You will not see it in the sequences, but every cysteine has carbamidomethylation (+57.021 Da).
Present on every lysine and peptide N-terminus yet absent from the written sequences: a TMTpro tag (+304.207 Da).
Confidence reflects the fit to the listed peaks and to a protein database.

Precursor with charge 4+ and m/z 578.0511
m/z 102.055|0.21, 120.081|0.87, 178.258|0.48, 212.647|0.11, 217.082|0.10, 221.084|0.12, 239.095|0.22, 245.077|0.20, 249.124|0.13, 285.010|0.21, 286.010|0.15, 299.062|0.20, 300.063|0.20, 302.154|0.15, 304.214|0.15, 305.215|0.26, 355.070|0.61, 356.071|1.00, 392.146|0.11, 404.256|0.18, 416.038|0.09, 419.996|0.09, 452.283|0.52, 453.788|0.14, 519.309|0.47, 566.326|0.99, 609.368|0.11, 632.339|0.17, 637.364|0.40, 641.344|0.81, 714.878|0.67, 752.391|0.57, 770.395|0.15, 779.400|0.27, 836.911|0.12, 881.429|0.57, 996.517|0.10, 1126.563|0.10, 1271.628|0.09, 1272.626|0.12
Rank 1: FNADEFEDMVAEKR
Est. probability: 0.99
Formula: C89[13C]14H159N21[15N]4O32S; Mass error: +4.2 ppm; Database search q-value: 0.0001; Measured neutral mass: 2308.175 Da
Interpreted peaks:
304.214	y2++
404.256	y4++
453.788	y5++
519.309	y6++
641.344	y8++
714.878	y9++
779.400	y10++
836.911	y11++
452.283	b1
566.326	b2
637.364	b3
752.391	b4
881.429	b5
632.339	y8-H2O++
770.395	y10-H2O++
609.368	a3
217.082	DE-CO internal
245.077	DE internal
302.154	MVA internal
392.146	DEF internal
102.055	immonium E
120.081	immonium F
305.215	intact tag

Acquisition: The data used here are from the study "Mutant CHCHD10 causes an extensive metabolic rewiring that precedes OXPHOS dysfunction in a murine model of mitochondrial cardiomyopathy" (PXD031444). The sample was obtained from Mus musculus. Recorded for this sample: material: heart. Proteins were digested with trypsin. Recorded with HCD fragmentation (instrument: Orbitrap Fusion Lumos).